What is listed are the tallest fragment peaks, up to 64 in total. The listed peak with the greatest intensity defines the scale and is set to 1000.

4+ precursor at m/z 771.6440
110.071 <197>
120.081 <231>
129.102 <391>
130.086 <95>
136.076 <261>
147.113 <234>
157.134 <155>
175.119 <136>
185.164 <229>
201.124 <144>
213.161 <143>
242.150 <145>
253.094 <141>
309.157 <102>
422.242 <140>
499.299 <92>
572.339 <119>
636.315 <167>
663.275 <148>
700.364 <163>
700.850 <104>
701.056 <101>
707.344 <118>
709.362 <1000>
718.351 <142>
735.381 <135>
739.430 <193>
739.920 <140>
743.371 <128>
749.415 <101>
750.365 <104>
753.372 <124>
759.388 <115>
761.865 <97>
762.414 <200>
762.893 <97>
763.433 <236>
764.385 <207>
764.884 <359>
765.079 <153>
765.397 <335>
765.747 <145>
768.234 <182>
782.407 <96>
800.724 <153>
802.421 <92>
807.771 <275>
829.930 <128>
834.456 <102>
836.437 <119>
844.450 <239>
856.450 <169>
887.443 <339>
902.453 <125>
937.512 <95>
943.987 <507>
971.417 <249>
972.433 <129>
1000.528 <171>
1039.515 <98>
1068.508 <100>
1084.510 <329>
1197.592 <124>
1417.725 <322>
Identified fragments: 147.113 y(1) +K, 499.299 y(4) +SHK, 743.371 y(6) +ED, 856.450 y(7) +I, 1417.725 y(13), 709.362 y(13) 2+, 829.930 y(15) 2+ +IQ, 887.443 y(16) 2+ +D, 943.987 y(17) 2+ +L, 1000.528 y(18) 2+ +I, 807.771 y(22) 3+, 663.275 b(7), 971.417 b(10) +PPN, 1084.510 b(11) +I, 1197.592 b(12) +I, 129.102 y(1)-H2O, 130.086 y(1)-NH3, 937.512 y(8)-H2O, 700.364 y(13)-H2O 2+, 700.850 y(13)-NH3 2+, 764.385 y(14)-H2O 2+, 764.884 y(14)-NH3 2+, 185.164 internal VI-CO, 213.161 internal VI, 242.150 internal IQ, 309.157 internal PPN, 422.242 internal PPNI, 110.071 imm(H), 136.076 imm(Y)
Hits:
1. GAGEGYQPPNIILDIQPGGNHVIEDSHKK (0.90)
Modified residues: none | Cleavages seen: 11 of 28 | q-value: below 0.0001 | From protein: Prolyl endopeptidase-like (Prepl, Q8C167) | Residues: 668-696 | Species: Mus musculus | Measured neutral mass: 3082.547 Da | Order not fixed by the main ion series: G1-Q7, P8-N10, I15-Q16, P17-V22, E24-D25, S26-K28

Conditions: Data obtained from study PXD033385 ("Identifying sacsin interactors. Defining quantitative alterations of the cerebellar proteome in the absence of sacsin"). Organisms in this study: Homo sapiens and Mus musculus. Sample conditions: strain: C57BL/6; material: cerebellum; genotype: Sacs knockout; extract: whole tissue lysate (8 M urea); method: Orbitrap Exploris 480. The enzyme used for digestion was trypsin. Precursors were fragmented using HCD.